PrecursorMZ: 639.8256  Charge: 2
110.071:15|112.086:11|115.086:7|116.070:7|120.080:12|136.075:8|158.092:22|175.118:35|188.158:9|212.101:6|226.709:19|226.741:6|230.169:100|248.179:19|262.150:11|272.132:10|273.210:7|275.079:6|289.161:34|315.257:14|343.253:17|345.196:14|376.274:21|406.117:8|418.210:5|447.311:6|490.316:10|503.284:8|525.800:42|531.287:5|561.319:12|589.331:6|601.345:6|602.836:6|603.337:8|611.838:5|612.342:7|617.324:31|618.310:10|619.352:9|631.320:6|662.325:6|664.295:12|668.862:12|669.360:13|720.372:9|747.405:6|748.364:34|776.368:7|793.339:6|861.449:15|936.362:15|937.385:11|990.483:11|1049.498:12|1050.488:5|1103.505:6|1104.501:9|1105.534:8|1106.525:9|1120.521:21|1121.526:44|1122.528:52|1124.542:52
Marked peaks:
| m/z | ion |
|---|---|
| 112.086 | Imm-R-NH3 |
| 158.092 | y1-NH3 |
| 175.118 | y1 |
| 230.169 | intact tag |
| 272.132 | y3-NH3 |
| 289.161 | y3 |
| 315.257 | a1 |
| 343.253 | b1 |
| 406.117 | internal C(+57.02)NM |
| 503.284 | b2 |
| 531.287 | y5 |
| 589.331 | a3 |
| 617.324 | b3 |
| 662.325 | y6 |
| 720.372 | a4 |
| 748.364 | b4 |
| 776.368 | y7 |
| 861.449 | b5 |
| 990.483 | b6 |
Candidate: (+229.16)-LC(+57.02)NMLEGGR [very strong]
Molecular formula: C49[13C]4H92N15[15N]O16S2; Matched intensity: 39%; Cleavages seen: 7 of 8; Precursor neutral mass: 1277.637 Da

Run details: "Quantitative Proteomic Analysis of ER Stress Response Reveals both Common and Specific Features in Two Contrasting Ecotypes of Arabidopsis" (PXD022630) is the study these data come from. The biological source of the sample is Arabidopsis thaliana. Experimental condition: material: whole seedlings. Cleaved with trypsin. Spectra from Q Exactive, fragmentation method HCD.